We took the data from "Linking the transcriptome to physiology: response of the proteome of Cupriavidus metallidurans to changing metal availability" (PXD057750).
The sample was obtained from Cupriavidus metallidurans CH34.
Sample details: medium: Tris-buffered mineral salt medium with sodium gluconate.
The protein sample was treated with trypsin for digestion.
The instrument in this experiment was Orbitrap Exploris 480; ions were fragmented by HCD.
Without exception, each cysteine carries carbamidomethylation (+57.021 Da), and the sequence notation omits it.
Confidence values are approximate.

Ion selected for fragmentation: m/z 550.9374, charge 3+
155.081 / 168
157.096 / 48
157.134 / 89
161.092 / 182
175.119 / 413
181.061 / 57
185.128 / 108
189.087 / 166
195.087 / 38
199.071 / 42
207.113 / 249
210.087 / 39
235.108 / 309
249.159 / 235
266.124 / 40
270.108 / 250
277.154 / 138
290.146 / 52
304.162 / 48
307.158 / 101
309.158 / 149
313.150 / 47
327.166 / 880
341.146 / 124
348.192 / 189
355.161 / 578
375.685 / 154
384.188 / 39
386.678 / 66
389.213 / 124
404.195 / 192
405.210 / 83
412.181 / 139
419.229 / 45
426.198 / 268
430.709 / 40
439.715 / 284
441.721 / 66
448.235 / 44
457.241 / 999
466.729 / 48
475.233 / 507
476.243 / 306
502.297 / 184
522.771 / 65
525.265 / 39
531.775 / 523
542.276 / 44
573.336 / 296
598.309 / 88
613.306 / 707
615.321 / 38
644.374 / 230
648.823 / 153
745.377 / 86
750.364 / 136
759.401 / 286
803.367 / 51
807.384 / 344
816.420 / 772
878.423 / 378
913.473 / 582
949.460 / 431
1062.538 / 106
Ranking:
  [-18.0106]-ESGVAYLAAGHHATER - 0.75
Neutral mass: 1649.790 Da
Fragment ions:
a4	327.166
y5	613.306
b4	355.161
y10(2+)	531.775
y9(2+)	475.233
y9	949.460
y1	175.119
y8	878.423
y7	807.384
AY internal	235.108
y4	476.243
y8(2+)	439.715
b5	426.198
AY-CO internal	207.113
YL-CO internal	249.159
y7(2+)	404.195
AYL internal	348.192
y6(2+)	375.685
y12(2+)	648.823
YL internal	277.154
y6	750.364
LA internal	185.128
y10	1062.538
y5(2+)	307.158
LA-CO internal	157.134
y3	405.210
y10-H2O(2+)	522.771
b2-H2O	181.061
y2	304.162
GV internal	157.096
AYLA internal	419.229
b2	199.071
AGH internal	266.124
y8-H2O(2+)	430.709
GH internal	195.087